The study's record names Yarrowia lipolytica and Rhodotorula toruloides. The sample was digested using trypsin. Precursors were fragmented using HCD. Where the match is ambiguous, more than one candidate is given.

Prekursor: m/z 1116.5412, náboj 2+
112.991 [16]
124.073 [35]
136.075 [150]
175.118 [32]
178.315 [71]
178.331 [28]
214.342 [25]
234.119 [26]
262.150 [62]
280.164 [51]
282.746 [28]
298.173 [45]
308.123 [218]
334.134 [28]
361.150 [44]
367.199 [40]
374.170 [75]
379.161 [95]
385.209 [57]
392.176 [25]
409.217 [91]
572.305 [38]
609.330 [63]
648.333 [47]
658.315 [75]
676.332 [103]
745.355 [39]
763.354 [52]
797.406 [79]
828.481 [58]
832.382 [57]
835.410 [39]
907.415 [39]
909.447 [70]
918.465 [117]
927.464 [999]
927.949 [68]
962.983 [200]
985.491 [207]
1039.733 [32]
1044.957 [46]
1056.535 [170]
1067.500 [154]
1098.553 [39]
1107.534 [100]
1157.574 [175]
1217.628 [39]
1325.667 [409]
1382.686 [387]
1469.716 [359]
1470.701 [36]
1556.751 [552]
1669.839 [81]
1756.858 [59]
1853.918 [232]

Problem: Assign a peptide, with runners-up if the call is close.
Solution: SGYAPSLSSGPATASTSTSLFSR (confidence 99%)

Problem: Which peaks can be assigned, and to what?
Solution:
136.075 Y immonium
175.118 y(1)
262.150 y(2)
280.164 internal PSL-H2O
298.173 internal PSL
308.123 b(3)
361.150 b(4)-H2O
379.161 b(4)
385.209 internal PSLS
409.217 y(3)
609.330 y(5)
648.333 a(7)
658.315 b(7)-H2O
676.332 b(7)
745.355 b(8)-H2O
763.354 b(8)
797.406 y(7)
832.382 b(9)-H2O
835.410 y(17)++
907.415 b(10)
918.465 y(19)-H2O++
927.464 y(19)++
962.983 y(20)++
985.491 y(9)
1056.535 y(10)
1107.534 prec-H2O++
1157.574 y(11)
1325.667 y(13)
1382.686 y(14)
1469.716 y(15)
1556.751 y(16)
1669.839 y(17)
1756.858 y(18)
1853.918 y(19)

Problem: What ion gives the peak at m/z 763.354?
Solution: m/z 763.354 is labelled b(8), which refers to the first 8 residues (SGYAPSLS), charge 1+.